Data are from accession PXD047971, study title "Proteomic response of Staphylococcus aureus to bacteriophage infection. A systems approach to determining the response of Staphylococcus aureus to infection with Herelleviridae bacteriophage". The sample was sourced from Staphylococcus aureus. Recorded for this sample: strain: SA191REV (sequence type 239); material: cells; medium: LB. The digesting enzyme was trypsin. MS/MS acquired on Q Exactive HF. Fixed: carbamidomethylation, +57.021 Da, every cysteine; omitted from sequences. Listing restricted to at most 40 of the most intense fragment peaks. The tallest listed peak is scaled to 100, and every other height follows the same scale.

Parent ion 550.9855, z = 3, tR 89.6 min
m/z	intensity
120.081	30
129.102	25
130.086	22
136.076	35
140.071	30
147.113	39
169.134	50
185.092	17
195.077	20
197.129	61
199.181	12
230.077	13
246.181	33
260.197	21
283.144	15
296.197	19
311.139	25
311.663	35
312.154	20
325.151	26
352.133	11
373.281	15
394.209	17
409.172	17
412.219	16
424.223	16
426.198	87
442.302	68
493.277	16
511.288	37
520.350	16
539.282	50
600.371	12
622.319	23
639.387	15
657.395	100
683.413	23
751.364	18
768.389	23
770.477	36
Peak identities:
* 147.113 = y1+
* 246.181 = y2+
* 442.302 = y4+
* 600.371 = y6+
* 657.395 = y7+
* 770.477 = y8+
* 197.129 = b2+
* 312.154 = b3+
* 426.198 = b4+
* 539.282 = b5+
* 768.389 = b7+
* 129.102 = y1-H2O+
* 130.086 = y1-NH3+
* 639.387 = y7-H2O+
* 409.172 = b4-NH3+
* 622.319 = b6-H2O+
* 751.364 = b7-NH3+
* 169.134 = a2+
* 511.288 = a5+
* 230.077 = internal DN
* 296.197 = internal PVV
Peptide matches:
- PVDNITQIIGGTPVVK | secure, 99%
Theoretical neutral mass: 1649.9352 Da | Mass error: -0.3 ppm | Explained intensity: 66% | Source protein: Cysteine synthase (cysK, P63870) | Residues: 5-20 | Taxon: Staphylococcus aureus | Order not shown by the fragments: P1-V2, T6-Q7, G11-T12, P13-V14